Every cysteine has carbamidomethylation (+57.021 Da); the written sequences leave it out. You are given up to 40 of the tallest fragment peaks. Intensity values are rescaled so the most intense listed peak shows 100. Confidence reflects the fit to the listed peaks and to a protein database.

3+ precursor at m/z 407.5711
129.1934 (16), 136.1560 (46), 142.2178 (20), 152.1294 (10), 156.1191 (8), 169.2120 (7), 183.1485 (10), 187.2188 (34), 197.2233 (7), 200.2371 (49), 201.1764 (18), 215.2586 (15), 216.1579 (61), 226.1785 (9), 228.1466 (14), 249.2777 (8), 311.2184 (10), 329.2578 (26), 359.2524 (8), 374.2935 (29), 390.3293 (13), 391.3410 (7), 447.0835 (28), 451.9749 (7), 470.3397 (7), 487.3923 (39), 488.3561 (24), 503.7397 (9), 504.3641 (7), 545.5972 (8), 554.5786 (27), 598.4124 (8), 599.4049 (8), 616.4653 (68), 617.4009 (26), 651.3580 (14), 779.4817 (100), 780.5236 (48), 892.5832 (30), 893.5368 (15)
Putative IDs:
- LTNLYELARK, 60%
Measured neutral mass: 1219.691 Da
Explained peaks: nothing assigned

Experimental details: Experimental condition: run type: standard. Peptide fragmentation: HCD. Origin: chemical peptide synthesis.